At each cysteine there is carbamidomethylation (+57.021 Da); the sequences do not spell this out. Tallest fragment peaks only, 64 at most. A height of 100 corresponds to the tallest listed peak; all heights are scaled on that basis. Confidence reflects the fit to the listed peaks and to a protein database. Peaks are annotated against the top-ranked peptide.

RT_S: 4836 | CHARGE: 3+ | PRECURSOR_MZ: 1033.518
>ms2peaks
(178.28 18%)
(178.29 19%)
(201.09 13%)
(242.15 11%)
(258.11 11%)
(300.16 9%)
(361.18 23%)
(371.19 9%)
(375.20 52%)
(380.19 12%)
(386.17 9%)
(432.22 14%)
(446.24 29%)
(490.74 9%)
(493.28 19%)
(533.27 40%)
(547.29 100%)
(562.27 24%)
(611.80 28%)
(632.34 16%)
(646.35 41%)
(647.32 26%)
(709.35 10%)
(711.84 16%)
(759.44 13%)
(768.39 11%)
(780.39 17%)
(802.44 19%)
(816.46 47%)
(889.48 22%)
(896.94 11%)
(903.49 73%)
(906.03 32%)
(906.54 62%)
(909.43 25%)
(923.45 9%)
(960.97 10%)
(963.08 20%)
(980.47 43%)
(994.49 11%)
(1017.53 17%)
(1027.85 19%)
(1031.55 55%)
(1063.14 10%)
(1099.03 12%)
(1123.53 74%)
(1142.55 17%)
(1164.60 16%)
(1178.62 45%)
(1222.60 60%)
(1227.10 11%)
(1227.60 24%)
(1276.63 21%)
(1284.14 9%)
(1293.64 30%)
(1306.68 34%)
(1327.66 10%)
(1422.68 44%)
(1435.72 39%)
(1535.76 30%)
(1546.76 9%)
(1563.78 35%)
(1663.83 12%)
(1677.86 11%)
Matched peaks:
ion	m/z
internal EA	201.09
internal IQ	242.15
internal QE	258.11
internal VAE	300.16
internal EIQ	371.19
y3	375.20
b3	380.19
internal QEQ	386.17
y4	446.24
b9++	490.74
b4	493.28
y5	547.29
b10++	562.27
b11++	611.80
y6	646.35
b12++	647.32
b6	709.35
b13++	711.84
y7	759.44
b14++	768.39
b7	780.39
y8	816.46
b16++	896.94
y9	903.49
b8	909.43
b17++	960.97
b9	980.47
parent-NH3+++	1027.85
y10	1031.55
b10	1123.53
y11	1178.62
b11	1222.60
b22++	1227.10
b22++ M+1	1227.60
b23++	1276.63
b12	1293.64
y12	1306.68
b13	1422.68
y13	1435.72
b14	1535.76
y14-NH3	1546.76
y14	1563.78
b15	1663.83
Best hit: HEIISEAEAE[Methyl]VAEIQEQFQSGLVTAGE[Methyl]R
Match confidence: 80%
Not ruled out: something else, 20%
Measured neutral mass: 3097.532 Da

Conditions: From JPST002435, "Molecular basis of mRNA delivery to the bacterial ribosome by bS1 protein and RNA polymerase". The origin of the sample is Escherichia coli. Experimental condition: fraction: peptide SEC fraction 6. Digested with trypsin. For these measurements the instrument was Orbitrap Fusion Lumos and fragmentation was done by HCD.